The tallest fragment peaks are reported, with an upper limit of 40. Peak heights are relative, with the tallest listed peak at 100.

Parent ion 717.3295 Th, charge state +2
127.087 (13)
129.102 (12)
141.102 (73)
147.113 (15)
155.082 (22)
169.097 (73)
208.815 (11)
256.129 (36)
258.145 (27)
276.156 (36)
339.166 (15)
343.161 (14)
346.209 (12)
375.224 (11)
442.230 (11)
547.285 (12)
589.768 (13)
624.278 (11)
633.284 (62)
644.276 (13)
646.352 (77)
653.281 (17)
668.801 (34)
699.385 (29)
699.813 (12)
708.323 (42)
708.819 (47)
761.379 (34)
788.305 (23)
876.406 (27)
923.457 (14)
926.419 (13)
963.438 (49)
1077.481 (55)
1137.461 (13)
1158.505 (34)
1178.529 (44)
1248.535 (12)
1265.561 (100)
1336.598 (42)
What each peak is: y1-H2O = 129.102, a2 = 141.102, y1 = 147.113, b2 = 169.097, b3 = 256.129, y2-H2O = 258.145, y2 = 276.156, b4-H2O = 339.166, y4 = 547.285, y10²⁺ = 589.768, y11-H2O²⁺ = 624.278, y11²⁺ = 633.284, b12²⁺ = 644.276, y5 = 646.352, y12²⁺ = 668.801, parent-H2O²⁺ = 708.323, parent-NH3²⁺ = 708.819, y6 = 761.379, b8 = 788.305, y7 = 876.406, y8 = 963.438, y9 = 1077.481, b11 = 1158.505, y10 = 1178.529, y11-NH3 = 1248.535, y11 = 1265.561, y12 = 1336.598
Rank 1: PASTNSDDVRDEK (prob. 99%)
PTMs: none
Chemical formula: C56H92N18O26
Calculated monoisotopic mass: 1432.6430 Da
Precursor error: +1.0 ppm
Cleavages seen: 11 of 12
Protein: Glucose-6-phosphate 1-dehydrogenase (G6PD, P11413)
Species: Homo sapiens

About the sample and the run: Sample species: Homo sapiens. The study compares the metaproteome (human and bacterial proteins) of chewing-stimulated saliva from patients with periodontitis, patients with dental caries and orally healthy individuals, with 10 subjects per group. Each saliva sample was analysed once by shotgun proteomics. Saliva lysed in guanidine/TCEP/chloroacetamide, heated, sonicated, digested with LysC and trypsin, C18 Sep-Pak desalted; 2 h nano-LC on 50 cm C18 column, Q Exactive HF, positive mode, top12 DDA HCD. Digestion enzyme: trypsin. Fragmentation type: HCD.